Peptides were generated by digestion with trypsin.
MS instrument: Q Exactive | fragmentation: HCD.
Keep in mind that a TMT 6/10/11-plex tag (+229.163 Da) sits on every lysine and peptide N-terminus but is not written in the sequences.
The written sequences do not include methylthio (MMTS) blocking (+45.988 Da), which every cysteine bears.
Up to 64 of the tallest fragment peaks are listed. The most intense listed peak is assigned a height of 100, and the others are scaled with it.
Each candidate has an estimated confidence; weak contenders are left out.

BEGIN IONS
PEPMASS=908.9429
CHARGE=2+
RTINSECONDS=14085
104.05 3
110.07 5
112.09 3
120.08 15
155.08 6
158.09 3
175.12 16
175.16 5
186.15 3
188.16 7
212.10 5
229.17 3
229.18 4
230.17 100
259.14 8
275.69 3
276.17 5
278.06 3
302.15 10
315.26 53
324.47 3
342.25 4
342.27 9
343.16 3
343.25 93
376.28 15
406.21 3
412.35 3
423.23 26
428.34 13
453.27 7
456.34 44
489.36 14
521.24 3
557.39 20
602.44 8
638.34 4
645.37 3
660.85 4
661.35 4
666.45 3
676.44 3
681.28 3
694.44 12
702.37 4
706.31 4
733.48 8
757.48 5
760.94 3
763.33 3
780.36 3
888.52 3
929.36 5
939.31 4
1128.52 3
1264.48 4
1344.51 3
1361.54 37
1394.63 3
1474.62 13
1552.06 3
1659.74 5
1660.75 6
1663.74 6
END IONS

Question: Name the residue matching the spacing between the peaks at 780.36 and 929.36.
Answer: That is a gap of 149.00, so it matches cysteine (C) with methylthio (MMTS) blocking (residue mass 149.00).

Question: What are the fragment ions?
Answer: 230.17 = tag ion; 343.25 = b1; 315.26 = a1; 456.34 = b2; 1361.54 = y12; 423.23 = y3; 175.12 = y1; 120.08 = immonium F; 1474.62 = y13; 428.34 = a2; 302.15 = PGF internal; 259.14 = y2-NH3; 155.08 = PG internal; 757.48 = b5; 276.17 = y2; 929.36 = y8; 1264.48 = y11; 104.05 = immonium M; 888.52 = b6; 1344.51 = y12-NH3; 780.36 = y7; 681.28 = y12++; 521.24 = y4-NH3; 406.21 = y3-NH3; 158.09 = y1-NH3; 278.06 = CQ internal; 763.33 = y7-NH3; 112.09 = immonium R-NH3

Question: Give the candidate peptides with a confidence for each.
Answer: IIPGFMCQGGDFTR
Reliability: 99%

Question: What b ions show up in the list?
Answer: b1, b2, b5 and b6.